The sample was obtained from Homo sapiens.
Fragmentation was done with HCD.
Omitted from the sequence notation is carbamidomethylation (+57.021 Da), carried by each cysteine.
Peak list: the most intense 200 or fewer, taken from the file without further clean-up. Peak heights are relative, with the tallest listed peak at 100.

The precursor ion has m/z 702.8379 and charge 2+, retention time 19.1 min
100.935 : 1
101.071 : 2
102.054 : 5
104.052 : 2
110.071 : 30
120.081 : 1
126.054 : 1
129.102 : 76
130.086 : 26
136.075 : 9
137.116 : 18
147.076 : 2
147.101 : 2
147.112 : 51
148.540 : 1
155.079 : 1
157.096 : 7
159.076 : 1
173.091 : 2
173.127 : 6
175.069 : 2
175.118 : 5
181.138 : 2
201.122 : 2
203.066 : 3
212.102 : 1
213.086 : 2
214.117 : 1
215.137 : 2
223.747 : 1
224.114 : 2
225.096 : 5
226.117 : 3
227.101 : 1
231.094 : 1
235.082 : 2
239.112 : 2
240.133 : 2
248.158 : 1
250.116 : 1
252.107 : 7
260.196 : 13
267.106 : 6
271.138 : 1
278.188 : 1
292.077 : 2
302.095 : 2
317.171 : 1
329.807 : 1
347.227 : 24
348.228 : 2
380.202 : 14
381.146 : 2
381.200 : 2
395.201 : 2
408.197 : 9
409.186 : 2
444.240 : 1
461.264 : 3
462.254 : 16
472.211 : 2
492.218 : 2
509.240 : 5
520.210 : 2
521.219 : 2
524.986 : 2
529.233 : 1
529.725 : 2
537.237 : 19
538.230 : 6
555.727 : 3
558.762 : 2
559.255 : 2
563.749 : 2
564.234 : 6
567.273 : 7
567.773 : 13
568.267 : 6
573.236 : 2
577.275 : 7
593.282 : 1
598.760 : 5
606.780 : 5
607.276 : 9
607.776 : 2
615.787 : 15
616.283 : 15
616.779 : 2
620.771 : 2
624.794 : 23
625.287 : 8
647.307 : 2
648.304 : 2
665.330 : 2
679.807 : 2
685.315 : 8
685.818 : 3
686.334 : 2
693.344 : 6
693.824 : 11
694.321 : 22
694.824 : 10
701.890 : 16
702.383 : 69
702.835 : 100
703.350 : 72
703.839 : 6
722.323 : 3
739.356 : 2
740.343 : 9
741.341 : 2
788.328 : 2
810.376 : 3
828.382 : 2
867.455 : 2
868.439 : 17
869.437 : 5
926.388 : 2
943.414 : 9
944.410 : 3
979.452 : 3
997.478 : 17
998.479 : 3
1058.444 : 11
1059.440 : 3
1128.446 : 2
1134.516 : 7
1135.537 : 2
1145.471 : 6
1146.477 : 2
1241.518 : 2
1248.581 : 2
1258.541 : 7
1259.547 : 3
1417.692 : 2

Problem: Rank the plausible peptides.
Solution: GVNHEKYDN(+0.98)SLK
Posterior probability: 0.99
Alternatives: -

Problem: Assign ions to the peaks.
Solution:
ion	m/z
p++	702.835
a2+	129.102
y1+	147.112
imm H	110.071
y1-NH3+	130.086
y3+	347.227
y10++	624.794
p-NH3++	694.321
b5+	537.237
y8+	997.478
y7+	868.439
y4+	462.254
y10-NH3++	616.283
y10-H2O++	615.787
a4+	380.202
y9++	567.773
y2+	260.196
b9+	1058.444
p-H2O++	693.824
p-NH3++ M+1	694.824
b8+	943.414
b4+	408.197
y6+	740.343
imm Y	136.075
y9+	1134.516
b11+	1258.541
b2+	157.096
y5+	577.275
internal-NH	252.107
b10-H2O++	564.234
internal-SL-CO	173.127
b10+	1145.471
internal-HE	267.106
y7+ M+1	869.437
imm E	102.054
a5+	509.240
y8+ M+1	998.479
y8-H2O+	979.452
y6-H2O+	722.323
b8+ M+1	944.410
b9+ M+1	1059.440
b11+ M+1	1259.547
b7-H2O+	810.376
internal-N(+0.98)S	203.066
b10++	573.236
b10-NH3+	1128.446
internal-NHE	381.146
b6+	665.330
b11-H2O++	620.771
b11-NH3+	1241.518
y10+	1248.581
b7+	828.382
b8-NH3+	926.388
internal-NH-CO	224.114
y3+ M+1	348.228
internal-SL	201.122
b9-NH3++	521.219
y9-H2O++	558.762
b5-NH3+	520.210
b6-NH3+	648.304
internal-HEK	395.201
b10+ M+1	1146.477
y9-NH3++	559.255
b9++	529.725
internal-HE-CO	239.112
y6+ M+1	741.341
internal-N(+0.98)S-CO	175.069
b8++	472.211
b3+	271.138
internal-VN	214.117
y4-H2O+	444.240

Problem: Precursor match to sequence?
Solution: Theory gives m/z 702.8413; the error is then -4.9 ppm.

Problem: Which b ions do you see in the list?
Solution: b2, b3, b4, b5, b6, b7, b8, b9, b10 and b11.

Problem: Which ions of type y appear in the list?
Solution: y1, y2, y3, y4, y5, y6, y7, y8, y9 and y10.

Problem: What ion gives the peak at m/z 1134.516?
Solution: The m/z 1134.516 peak is y9+, meaning the last 9 residues (HEKYDNSLK), charge 1+.